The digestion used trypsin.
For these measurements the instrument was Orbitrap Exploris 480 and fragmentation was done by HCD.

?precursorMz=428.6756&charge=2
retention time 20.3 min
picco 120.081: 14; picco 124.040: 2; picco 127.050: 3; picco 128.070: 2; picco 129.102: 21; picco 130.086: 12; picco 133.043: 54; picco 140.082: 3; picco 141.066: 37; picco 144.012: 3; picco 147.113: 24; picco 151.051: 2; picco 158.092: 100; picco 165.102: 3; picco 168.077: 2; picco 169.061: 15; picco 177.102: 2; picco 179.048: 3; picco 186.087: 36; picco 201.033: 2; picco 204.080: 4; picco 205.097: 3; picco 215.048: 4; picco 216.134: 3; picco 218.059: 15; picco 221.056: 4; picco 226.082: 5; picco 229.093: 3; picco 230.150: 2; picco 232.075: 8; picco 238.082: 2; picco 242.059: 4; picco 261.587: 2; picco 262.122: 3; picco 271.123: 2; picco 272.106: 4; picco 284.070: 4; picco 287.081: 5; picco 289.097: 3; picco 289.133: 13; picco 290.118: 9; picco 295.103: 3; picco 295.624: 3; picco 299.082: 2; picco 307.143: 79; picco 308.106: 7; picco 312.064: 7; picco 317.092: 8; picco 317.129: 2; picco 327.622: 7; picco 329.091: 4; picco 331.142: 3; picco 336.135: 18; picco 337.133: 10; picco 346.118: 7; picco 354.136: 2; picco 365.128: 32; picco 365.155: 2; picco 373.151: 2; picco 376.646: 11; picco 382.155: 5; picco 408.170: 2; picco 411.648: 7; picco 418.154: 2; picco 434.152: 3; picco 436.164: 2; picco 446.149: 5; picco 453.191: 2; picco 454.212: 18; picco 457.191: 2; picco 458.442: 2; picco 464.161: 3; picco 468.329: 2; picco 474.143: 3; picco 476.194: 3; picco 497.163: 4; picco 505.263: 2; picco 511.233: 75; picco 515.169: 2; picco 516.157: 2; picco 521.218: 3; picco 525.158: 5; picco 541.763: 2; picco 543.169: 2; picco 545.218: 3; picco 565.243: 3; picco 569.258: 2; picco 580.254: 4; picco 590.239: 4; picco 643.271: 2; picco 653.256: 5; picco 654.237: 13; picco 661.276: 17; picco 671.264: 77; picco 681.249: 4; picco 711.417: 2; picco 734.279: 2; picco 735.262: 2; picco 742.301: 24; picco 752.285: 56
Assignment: NAC(+57.02)GFC(+57.02)K, 0.99
Chemical formula: C34H53N11O11S2 | Monoisotopic mass: 855.3367 Da | Precursor error: -0.1 ppm | Explained intensity: 68% | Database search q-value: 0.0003 | Cleavage: one end was not made by the enzyme | Order taken from the database: none
Peak labels:
mz,ion
158.092,a2
307.143,y2
671.264,y5
511.233,y4
133.043,immonium C(cam)
186.087,b2
365.128,int(C(+57.02)GF)
147.113,y1
742.301,y6
129.102,y1-18
454.212,y3
336.135,y5^2
169.061,b2-17
218.059,int(C(+57.02)G)
120.081,immonium F
289.133,y2-18
654.237,y5-17
130.086,y1-17
290.118,y2-17
232.075,int(AC(+57.02))
327.622,y5-17^2
346.118,b3
308.106,int(FC(+57.02))
525.158,int(C(+57.02)GFC(+57.02))
329.091,b3-17
204.080,int(AC(+57.02)-28)
289.097,int(AC(+57.02)G)
205.097,int(GF)
168.077,b2-18
436.164,int(AC(+57.02)GF)
177.102,int(GF-28)